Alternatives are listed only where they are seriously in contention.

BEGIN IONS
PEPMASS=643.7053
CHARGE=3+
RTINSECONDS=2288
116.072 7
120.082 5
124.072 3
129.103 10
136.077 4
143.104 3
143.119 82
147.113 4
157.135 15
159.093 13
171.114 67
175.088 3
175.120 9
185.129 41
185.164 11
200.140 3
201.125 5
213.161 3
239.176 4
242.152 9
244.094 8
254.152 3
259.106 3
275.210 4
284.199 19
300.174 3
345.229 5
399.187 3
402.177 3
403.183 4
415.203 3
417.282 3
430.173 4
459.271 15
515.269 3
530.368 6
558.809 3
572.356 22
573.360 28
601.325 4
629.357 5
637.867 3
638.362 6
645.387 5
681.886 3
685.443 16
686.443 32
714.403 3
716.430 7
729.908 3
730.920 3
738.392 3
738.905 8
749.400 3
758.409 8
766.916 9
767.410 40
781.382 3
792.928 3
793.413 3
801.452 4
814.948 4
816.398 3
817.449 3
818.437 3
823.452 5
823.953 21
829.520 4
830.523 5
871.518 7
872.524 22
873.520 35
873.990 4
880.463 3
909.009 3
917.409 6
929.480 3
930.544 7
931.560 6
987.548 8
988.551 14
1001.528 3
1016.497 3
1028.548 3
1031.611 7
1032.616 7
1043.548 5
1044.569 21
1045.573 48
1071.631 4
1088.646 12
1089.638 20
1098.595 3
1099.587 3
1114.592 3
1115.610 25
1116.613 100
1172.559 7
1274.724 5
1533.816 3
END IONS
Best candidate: IAVIGGGSWGTTLADLAAKK
Estimated confidence: secure
Lower-ranked matches: none
Mods: none; Elemental formula: C87H145N23O26; Monoisotopic mass: 1928.0731 Da; Matched intensity: 20%; Cleavages seen: 15 of 19; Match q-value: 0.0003; Precursor neutral mass: 1928.094 Da; Residues whose order the peaks leave open: I1-A2, G6-S8
Labelled peaks: 129.10: y1-H2O, 147.11: y1, 157.14: a2, 159.09: Imm-W, 185.13: b2, 275.21: y2, 284.20: b3, 417.28: y4, 530.37: y5, 629.36: y12-NH3++, 637.87: y12++, 645.39: y6, 716.43: y7, 738.39: y15++, 758.41: y16-NH3++, 766.92: y16++, 814.95: y17-NH3++, 823.45: y17++, 829.52: y8, 880.46: b10-H2O, 930.54: y9, 1031.61: y10, 1032.62: y10 isotope, 1088.65: y11, 1274.72: y12
Probably co-isolated: AVAGDWLLNGIR, charge 2, m/z 642.86; its peaks: 171.11: b2, 175.12: y1, 242.15: b3, 345.23: y3, 459.27: y4, 572.36: y5, 685.44: y6, 871.52: y7

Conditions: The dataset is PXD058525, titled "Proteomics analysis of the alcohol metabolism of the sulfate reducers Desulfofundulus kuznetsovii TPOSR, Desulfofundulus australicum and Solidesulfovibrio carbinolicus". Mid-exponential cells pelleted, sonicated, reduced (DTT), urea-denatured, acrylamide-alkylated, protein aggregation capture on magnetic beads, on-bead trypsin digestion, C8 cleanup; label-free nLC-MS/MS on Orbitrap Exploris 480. Sample conditions: material: cells; genotype: wild type; treatment: electron donor: methanol; dose: 20 mM; medium: sulfate basal medium with cobalt and vitamin B12; time: mid-exponential phase. Digestion protease: trypsin. Peptides were fragmented with HCD and the spectra were recorded on Orbitrap Exploris 480.